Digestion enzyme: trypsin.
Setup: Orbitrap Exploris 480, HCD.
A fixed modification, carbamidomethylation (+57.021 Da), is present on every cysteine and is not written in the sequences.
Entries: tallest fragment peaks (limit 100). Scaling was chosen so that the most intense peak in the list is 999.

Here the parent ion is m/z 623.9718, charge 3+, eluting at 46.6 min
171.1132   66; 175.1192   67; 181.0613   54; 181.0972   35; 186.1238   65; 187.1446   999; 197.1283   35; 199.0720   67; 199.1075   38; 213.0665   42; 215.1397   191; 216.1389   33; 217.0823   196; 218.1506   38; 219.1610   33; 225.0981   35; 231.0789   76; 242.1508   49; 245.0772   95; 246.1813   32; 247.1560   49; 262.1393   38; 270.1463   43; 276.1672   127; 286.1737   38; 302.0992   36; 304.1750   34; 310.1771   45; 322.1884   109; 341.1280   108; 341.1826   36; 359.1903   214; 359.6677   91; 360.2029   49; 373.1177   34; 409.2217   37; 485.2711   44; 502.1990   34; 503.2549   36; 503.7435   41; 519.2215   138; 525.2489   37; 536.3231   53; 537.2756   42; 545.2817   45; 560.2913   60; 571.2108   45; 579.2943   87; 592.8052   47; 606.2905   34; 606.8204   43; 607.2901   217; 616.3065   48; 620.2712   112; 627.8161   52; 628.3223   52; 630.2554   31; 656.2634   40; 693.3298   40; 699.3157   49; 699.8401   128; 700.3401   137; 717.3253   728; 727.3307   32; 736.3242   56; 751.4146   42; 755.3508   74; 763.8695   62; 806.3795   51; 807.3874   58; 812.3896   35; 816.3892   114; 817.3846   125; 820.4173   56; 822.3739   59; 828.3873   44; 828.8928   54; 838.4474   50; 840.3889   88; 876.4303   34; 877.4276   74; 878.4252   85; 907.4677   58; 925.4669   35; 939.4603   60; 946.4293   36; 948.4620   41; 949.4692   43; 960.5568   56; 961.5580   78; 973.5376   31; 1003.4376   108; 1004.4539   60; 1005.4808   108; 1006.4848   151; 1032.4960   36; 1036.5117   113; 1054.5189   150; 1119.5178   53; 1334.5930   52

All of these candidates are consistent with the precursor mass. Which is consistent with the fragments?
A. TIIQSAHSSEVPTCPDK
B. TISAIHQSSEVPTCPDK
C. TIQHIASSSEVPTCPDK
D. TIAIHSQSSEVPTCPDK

D fits best. Matched b and y ions stand at 13 for A, 13 for B, 13 for C and 17 for D.

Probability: 0.99
Annotated peaks: internal PT-CO at 171.1132, internal PT-H2O at 181.0972, a2+ at 187.1446, b2-H2O+ at 197.1283, internal SE-H2O at 199.0720, internal PT at 199.1075, b2+ at 215.1397, internal SE at 217.0823, internal HS at 225.0981, y2+ at 262.1393, b3+ at 286.1737, internal AIH at 322.1884, y3-H2O+ at 341.1826, y3+ at 359.1903, internal CPD at 373.1177, internal AIHS at 409.2217, y4-NH3+ at 502.1990, y4+ at 519.2215, b5+ at 536.3231, y5+ at 620.2712, y6-H2O+ at 699.3157, y6+ at 717.3253, y13-H2O++ at 727.3307, y13++ at 736.3242, b7+ at 751.4146, y7+ at 816.3892, b8-H2O+ at 820.4173, y15++ at 828.3873, y15++ isotope at 828.8928, b8+ at 838.4474, y16-NH3++ at 876.4303, b9-H2O+ at 907.4677, b9+ at 925.4669, b10-H2O+ at 1036.5117, b10+ at 1054.5189, y10+ at 1119.5178, y12+ at 1334.5930